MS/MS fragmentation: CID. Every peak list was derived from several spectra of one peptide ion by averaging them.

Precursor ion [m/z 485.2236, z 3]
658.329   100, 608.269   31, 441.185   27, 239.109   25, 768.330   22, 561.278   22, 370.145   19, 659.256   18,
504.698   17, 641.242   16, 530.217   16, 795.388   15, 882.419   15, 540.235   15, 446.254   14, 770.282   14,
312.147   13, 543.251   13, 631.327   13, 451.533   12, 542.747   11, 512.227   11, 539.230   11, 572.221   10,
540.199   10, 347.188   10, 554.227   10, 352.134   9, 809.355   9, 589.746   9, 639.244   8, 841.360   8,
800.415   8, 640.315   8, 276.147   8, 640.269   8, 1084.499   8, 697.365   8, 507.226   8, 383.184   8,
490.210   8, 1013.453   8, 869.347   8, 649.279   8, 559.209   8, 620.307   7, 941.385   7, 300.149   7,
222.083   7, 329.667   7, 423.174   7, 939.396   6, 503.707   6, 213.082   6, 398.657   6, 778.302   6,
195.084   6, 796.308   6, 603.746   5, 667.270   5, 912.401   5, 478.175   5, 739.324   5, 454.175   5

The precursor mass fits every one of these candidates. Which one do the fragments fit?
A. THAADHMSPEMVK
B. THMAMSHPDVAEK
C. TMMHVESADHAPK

B, that is, THMAMSHPDVAEK.

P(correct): 0.99
Peak annotations: y6 658.33 | y11^2+ 608.27 | b4 441.19 | b2 239.11 | y5 561.28 | b3 370.15 | b6 659.26 | b9^2+ 504.70 | b6-H2O 641.24 | y7 795.39 | y8 882.42 | y4 446.25 | int(PDV) 312.15 | y10^2+ isotope 543.25 | y12^3+ 451.53 | y10^2+ 542.75 | int(PDVAE) 512.23 | b5 572.22 | y3 347.19 | b10^2+ 554.23 | b3-H2O 352.13 | b11^2+ 589.75 | y6-H2O 640.32 | y2 276.15 | y10 1084.50 | y9^2+ 507.23 | int(PDVA) 383.18 | y9 1013.45 | int(VAE) 300.15 | y6^2+ 329.67 | b4-H2O 423.17 | int(PD) 213.08 | b7^2+ 398.66 | b7-H2O 778.30 | b7 796.31